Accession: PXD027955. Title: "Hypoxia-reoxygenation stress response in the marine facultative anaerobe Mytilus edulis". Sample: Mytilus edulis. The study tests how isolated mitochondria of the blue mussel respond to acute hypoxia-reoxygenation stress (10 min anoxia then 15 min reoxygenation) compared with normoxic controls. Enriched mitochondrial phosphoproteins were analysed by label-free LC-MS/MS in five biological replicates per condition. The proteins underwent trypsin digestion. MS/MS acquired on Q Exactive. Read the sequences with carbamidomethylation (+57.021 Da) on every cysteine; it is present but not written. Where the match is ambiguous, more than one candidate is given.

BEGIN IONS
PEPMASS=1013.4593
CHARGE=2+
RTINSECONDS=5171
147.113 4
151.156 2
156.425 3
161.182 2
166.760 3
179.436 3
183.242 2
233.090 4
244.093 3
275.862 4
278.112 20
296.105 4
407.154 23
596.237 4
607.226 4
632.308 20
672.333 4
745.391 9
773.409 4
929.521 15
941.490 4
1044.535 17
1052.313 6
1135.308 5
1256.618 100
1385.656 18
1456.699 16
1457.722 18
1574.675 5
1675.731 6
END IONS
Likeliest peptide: YNEYAEPDDAILGGAGSQR (confidence 99%)
Formula: C86H128N24O33
Monoisotopic mass: 2024.9076 Da
Intensity explained: 73%
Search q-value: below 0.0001
Species: Mytilus edulis
Measured neutral mass: 2024.904 Da
Marked peaks:
  244.093 internal-NE
  278.112 b2
  407.154 b3
  632.308 y7
  745.391 y8
  929.521 y10
  1044.535 y11
  1256.618 y13
  1385.656 y14
  1456.699 y15